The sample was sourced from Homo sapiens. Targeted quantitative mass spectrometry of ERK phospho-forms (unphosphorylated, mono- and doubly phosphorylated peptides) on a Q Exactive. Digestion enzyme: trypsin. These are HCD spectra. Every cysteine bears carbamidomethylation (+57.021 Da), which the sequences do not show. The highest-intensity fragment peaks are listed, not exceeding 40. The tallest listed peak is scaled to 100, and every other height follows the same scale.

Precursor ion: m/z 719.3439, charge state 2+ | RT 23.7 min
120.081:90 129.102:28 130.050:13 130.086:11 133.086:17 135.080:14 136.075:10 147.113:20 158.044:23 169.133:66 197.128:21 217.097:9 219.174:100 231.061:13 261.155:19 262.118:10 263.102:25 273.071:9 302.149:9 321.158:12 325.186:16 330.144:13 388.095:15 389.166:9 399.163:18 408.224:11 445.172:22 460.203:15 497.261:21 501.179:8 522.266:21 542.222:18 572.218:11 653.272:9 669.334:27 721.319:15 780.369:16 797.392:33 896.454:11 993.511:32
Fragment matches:
imm. F: 120.08
y1-H2O: 129.10
y1-NH3: 130.09
y1: 147.11
int PV-CO: 169.13
int PV: 197.13
y2: 261.16
int FN: 262.12
int FD: 263.10
a3: 302.15
int PVQ: 325.19
b3: 330.14
y3: 408.22
b4: 445.17
y8++: 497.26
y4: 522.27
b5: 542.22
y5: 669.33
y6-NH3: 780.37
y6: 797.39
y7: 896.45
y8: 993.51
Best hit: (pyro)-QAFDPVQFNFNK (99%)
Mods: cyclisation to pyroglutamate on the N-terminus
Molecular formula: C68H92N16O19
Cleavages seen: 9 of 11
Species: Homo sapiens
Measured neutral mass: 1436.673 Da